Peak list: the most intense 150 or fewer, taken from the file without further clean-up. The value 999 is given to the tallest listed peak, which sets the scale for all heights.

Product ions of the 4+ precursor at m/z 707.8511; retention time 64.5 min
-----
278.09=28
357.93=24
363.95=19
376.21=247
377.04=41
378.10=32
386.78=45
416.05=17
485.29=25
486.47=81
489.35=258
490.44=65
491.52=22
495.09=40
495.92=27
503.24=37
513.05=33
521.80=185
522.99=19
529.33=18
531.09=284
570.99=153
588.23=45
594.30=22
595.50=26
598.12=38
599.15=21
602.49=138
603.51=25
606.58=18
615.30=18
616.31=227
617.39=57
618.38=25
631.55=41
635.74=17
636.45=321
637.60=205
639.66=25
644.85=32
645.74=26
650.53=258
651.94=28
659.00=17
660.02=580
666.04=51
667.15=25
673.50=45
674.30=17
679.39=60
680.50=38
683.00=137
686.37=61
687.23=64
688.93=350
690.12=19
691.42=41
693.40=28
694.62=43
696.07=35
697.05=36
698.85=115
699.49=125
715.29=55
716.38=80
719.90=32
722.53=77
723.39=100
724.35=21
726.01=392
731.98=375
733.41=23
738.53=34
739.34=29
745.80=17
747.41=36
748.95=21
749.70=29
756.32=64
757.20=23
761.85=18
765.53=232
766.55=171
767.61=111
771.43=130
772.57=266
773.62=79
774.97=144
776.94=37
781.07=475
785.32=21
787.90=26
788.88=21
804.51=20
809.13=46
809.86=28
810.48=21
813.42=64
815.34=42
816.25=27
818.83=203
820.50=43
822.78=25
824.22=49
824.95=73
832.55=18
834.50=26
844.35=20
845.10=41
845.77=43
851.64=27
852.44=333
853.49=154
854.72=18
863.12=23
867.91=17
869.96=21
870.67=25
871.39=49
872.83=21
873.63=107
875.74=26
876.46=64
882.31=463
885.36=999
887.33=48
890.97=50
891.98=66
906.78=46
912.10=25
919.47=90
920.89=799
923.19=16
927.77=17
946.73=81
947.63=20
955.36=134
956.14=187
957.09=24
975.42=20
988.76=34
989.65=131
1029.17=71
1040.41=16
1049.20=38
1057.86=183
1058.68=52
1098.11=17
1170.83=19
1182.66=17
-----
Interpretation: (tmt)-DASIVGFFDDSFSEAHSEFLK(tmt) and a sodium ion in place of a proton (+21.982 Da), position not fixed by the fragments (confidence 90%)
Taxon: Homo sapiens; Measured neutral mass: 2827.375 Da
Matched peaks:
376.21 y1
489.35 y2
636.45 y3
765.53 y4
852.44 y5
989.65 y6
531.09 y7 2+
723.39 y10 2+
882.31 y13 2+
955.36 y14 2+
1057.86 y16 2+
503.24 b3
616.31 b4
772.57 b6
919.47 b7
885.36 b14 2+
920.89 b15 2+
377.04 y1 isotope
490.44 y2 isotope
617.39 b4 isotope
773.62 b6 isotope
853.49 y5 isotope

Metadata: Organism of origin: Homo sapiens. Conditions of this sample: material: cell line lysate. Digest: trypsin. How were the spectra acquired? On Orbitrap Fusion, using CID. Fragment tolerance: 0.5 m/z.